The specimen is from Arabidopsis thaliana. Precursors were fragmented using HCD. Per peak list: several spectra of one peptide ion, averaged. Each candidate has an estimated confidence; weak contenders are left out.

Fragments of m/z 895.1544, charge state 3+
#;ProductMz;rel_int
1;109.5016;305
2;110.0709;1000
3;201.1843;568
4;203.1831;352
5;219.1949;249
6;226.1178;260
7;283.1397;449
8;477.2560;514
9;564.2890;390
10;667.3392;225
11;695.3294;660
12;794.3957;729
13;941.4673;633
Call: (itraq8)-GDSMVFPQGLLHFQLNSGK(itraq8) (prob. 0.90)
Theoretical neutral mass: 2682.4413 Da
Matched intensity: 77%
Bonds covered: 5 of 18
Organism: Arabidopsis thaliana
Order not fixed by the main ion series: G1-D2, P7-K19
Peak assignments: 477.2560 = b2, 564.2890 = b3, 695.3294 = b4, 794.3957 = b5, 941.4673 = b6, 667.3392 = a4, 226.1178 = int PQ, 283.1397 = int PQG, 110.0709 = immonium H